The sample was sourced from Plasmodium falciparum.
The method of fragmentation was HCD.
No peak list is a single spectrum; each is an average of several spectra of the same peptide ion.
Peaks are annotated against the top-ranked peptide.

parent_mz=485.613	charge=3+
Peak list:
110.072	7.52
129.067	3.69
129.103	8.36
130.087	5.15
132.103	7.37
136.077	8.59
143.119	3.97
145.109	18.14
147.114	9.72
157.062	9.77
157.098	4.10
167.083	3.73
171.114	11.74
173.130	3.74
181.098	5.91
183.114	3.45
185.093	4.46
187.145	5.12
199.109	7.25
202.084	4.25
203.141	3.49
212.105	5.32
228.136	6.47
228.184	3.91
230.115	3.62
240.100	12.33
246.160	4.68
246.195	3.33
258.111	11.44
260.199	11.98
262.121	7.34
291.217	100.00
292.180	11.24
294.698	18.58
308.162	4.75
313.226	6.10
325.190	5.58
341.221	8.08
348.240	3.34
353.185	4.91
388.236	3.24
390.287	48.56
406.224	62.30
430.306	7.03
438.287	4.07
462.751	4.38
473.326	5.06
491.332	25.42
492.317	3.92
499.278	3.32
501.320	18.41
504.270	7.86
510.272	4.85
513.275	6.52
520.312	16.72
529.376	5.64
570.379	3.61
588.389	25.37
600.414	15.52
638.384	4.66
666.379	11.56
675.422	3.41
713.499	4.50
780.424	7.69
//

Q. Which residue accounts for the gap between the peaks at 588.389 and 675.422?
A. The difference is 87.033, which corresponds to serine (S), residue mass 87.032.

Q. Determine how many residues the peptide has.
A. 10 amino acid residues.

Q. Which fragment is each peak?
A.
- 145.109: intact tag
- 157.098: internal SP-CO
- 167.083: internal SP-H2O
- 171.114: internal PT-CO
- 181.098: internal PT-H2O
- 185.093: internal SP
- 199.109: internal PT
- 202.084: internal NS
- 228.136: internal NI
- 262.121: internal FN
- 291.217: y1
- 292.180: b1
- 294.698: y4++
- 390.287: y2
- 406.224: b2
- 473.326: y3-H2O
- 491.332: y3
- 570.379: y4-H2O
- 588.389: y4
- 638.384: a4
- 666.379: b4
- 675.422: y5
- 780.424: b5

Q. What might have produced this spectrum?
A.
1. (+144.10)-FNIFNSPTVK(+144.10), firm, 99%

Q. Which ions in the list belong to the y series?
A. y1, y2, y3, y4 and y5.

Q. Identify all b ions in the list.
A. b1, b2, b4 and b5.

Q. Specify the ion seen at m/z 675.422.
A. The signal at m/z 675.422 corresponds to y5, namely the last 5 residues (SPTVK), charge 1+.